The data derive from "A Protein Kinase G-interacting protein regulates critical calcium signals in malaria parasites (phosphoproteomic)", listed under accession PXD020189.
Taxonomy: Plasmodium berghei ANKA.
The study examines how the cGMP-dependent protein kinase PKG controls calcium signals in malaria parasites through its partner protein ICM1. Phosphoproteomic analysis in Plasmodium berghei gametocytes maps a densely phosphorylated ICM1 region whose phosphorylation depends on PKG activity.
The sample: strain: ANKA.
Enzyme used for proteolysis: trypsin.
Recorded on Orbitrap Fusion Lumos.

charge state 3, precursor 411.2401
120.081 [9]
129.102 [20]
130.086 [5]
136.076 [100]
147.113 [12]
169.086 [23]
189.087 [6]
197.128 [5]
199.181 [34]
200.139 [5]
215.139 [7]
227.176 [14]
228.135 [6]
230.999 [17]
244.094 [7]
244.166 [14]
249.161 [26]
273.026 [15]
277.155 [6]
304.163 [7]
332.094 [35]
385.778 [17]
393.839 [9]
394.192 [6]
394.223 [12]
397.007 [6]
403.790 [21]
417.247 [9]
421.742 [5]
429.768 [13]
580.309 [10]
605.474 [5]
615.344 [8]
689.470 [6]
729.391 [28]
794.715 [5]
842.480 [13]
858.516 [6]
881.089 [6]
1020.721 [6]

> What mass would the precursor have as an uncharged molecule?
1230.698 Da, from (m/z − 1.00728) × 3.

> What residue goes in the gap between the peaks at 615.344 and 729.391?
The step is 114.047; asparagine (N) has residue mass 114.043 and matches it.

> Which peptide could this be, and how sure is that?
YLLLNENKPK (0.99)

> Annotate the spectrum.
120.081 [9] n/a
129.102 [20] y1-H2O
130.086 [5] y1-NH3
136.076 [100] Imm-Y
147.113 [12] y1
169.086 [23] n/a
189.087 [6] n/a
197.128 [5] n/a
199.181 [34] n/a
200.139 [5] n/a
215.139 [7] n/a
227.176 [14] n/a
228.135 [6] n/a
230.999 [17] n/a
244.094 [7] n/a
244.166 [14] y2
249.161 [26] a2
273.026 [15] n/a
277.155 [6] b2
304.163 [7] n/a
332.094 [35] n/a
385.778 [17] n/a
393.839 [9] n/a
394.192 [6] n/a
394.223 [12] n/a
397.007 [6] n/a
403.790 [21] n/a
417.247 [9] n/a
421.742 [5] y7++
429.768 [13] n/a
580.309 [10] n/a
605.474 [5] n/a
615.344 [8] y5
689.470 [6] n/a
729.391 [28] y6
794.715 [5] n/a
842.480 [13] y7
858.516 [6] n/a
881.089 [6] n/a
1020.721 [6] n/a